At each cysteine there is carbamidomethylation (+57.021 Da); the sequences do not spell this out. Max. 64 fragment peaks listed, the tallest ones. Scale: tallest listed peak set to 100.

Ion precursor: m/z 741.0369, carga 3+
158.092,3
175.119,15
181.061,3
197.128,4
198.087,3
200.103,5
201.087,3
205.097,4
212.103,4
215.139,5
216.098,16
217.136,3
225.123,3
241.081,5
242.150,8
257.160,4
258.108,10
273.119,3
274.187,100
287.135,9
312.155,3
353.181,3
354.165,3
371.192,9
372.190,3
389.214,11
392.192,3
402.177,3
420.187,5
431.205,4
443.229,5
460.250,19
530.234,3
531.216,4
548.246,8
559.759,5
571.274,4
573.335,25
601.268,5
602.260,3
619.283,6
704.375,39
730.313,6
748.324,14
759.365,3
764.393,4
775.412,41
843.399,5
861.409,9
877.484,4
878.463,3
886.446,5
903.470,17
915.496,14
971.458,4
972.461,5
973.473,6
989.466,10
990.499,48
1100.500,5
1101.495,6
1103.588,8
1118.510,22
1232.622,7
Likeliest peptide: FGSGAQAELQEISQAMLADVR 0.99
Modifications: none
Molecular formula: C94H153N27O33S
Monoisotopic mass: 2220.0845 Da
Precursor mass error: +2.0 ppm
Explained intensity: 88%
Protein match: Tellurite resistance protein (SPO2986, Q5LP64)
Protein positions: 63-83
Organism: Ruegeria pomeroyi
Precursor neutral mass: 2220.089 Da
Matched peaks: 158.092 (y1-17); 175.119 (y1); 198.087 (int SQ-18); 200.103 (int AQ); 201.087 (int AE); 205.097 (b2); 216.098 (int SQ); 242.150 (int LQ); 257.160 (y2-17); 258.108 (int QE); 273.119 (int GSGA); 274.187 (y2); 287.135 (int SQA); 353.181 (int ELQ-18); 371.192 (int ELQ); 372.190 (y3-17); 389.214 (y3); 392.192 (a5); 402.177 (b5-18); 420.187 (b5); 460.250 (y4); 530.234 (b6-18); 531.216 (b6-17); 548.246 (b6); 573.335 (y5); 601.268 (b7-18); 602.260 (b7-17); 619.283 (b7); 704.375 (y6); 730.313 (b8-18); 748.324 (b8); 775.412 (y7); 843.399 (b9-18); 861.409 (b9); 886.446 (y8-17); 903.470 (y8); 971.458 (b10-18); 972.461 (b10-18 M+1); 973.473 (y9-17); 989.466 (b10); 990.499 (y9); 1100.500 (b11-18); 1101.495 (b11-18 M+1); 1103.588 (y10); 1118.510 (b11); 1232.622 (y11)

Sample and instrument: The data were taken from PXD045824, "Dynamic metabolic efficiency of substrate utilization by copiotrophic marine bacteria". The study's record names Alteromonas macleodii and Ruegeria pomeroyi DSS-3. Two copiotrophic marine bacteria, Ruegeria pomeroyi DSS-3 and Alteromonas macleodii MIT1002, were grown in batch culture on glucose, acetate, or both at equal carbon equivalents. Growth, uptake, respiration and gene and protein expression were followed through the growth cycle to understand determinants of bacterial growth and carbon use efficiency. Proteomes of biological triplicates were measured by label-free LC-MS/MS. Experimental condition: strain: DSS-3; material: cells; medium: glucose + acetate. The protein sample was treated with trypsin for digestion. Acquisition instrument: Orbitrap Fusion.